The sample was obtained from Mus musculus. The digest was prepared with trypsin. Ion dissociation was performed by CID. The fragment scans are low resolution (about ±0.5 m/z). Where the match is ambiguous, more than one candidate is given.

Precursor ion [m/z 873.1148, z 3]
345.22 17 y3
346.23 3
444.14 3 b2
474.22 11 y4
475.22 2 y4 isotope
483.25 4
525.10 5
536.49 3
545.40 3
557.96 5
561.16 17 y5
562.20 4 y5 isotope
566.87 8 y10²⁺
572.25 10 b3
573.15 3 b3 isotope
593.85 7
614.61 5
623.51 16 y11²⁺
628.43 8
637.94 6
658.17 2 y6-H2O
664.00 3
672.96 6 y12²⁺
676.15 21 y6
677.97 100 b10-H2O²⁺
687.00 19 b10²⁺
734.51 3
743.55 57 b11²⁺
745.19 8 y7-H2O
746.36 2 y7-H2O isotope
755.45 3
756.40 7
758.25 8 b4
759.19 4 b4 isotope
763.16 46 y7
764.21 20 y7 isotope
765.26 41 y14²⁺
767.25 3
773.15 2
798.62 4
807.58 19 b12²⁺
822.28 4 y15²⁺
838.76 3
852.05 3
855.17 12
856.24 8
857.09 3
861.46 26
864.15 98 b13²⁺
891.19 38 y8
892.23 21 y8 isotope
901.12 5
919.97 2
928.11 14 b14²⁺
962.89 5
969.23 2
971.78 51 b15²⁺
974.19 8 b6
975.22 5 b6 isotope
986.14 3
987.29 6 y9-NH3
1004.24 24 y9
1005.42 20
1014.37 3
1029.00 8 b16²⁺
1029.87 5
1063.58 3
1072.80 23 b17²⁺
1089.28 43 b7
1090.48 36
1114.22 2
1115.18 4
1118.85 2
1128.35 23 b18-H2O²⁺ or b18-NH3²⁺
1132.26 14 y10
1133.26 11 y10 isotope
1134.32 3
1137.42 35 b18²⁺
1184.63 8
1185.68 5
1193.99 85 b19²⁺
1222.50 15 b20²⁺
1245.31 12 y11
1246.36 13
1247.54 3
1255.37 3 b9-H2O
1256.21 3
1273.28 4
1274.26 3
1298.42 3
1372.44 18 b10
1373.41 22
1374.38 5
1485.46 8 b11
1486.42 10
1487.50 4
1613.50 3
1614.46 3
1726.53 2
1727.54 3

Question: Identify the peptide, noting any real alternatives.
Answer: (tmt)-TLQWDTDPSVLQLQSDSELGR 99%